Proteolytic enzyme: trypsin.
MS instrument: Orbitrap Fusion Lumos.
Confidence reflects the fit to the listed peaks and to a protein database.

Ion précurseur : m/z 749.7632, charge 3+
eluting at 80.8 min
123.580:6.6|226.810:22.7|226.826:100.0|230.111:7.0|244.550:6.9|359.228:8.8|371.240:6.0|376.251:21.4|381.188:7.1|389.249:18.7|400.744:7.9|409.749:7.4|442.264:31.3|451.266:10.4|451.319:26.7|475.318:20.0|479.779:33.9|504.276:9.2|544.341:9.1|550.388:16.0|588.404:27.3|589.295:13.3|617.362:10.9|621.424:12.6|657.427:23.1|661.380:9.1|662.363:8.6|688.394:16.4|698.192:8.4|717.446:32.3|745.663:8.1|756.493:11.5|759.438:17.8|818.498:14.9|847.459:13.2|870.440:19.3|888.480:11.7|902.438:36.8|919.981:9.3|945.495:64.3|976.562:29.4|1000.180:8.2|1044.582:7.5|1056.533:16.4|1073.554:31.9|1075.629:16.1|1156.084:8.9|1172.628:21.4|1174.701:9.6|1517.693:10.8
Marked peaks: 389.25 = y3 +TLR | 504.28 = y4 +D | 617.36 = y5 +L | 688.39 = y6 +A | 759.44 = y7 +A | 888.48 = y8 +E | 945.50 = y9 +G | 1073.55 = y10 +Q | 1172.63 = y11 +V | 376.25 = b1 +(tmtpro)-A | 475.32 = b2 +V | 588.40 = b3 +L | 717.45 = b4 +E | 818.50 = b5 +T | 976.56 = b7 +TG | 1075.63 = b8 +V | 1174.70 = b9 +V | 371.24 = y3-H2O | 1056.53 = y10-NH3
What it could be:
1. (tmtpro)-AVLETTGVVQGEAALDTLR, fairly high
Mods: a TMTpro tag on the N-terminus; Theoretical neutral mass: 2246.2443 Da; Precursor error: +10.4 ppm; Intensity explained: 44%; Cleavages seen: 15 of 18; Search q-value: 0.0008; Neutral mass: 2246.268 Da; Stretches of unproven order: T6-G7, T17-R19